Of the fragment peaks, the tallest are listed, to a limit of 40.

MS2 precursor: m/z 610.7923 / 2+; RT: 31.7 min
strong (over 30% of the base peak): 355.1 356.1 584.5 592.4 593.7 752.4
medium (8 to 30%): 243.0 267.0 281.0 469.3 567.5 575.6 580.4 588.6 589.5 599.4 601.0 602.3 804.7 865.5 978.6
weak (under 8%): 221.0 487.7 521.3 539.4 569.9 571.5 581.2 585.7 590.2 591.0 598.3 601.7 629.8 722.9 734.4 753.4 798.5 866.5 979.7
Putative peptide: [+57.0215]-GQLLC[+57.0215]PTC[+57.0215]SK (prob. 0.40)
Neutral mass: 1219.570 Da
Fragment annotation: 592.4 y5 | 752.4 y6 | 865.5 y7 | 978.6 y8 | 243.0 b2 | 469.3 b4 | 753.4 y6 M+1 | 734.4 y6-H2O | 979.7 y8 M+1 | 866.5 y7 M+1

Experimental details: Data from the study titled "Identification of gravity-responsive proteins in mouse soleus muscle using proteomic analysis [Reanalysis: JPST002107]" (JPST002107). The specimen is from Mus musculus. Conditions of this sample: strain: C57BL/6J; material: soleus muscle; treatment: hypergravity. The peptides come from proteins digested with trypsin. The instrument was LTQ Orbitrap Elite. Fragment m/z values are accurate only to about 0.5.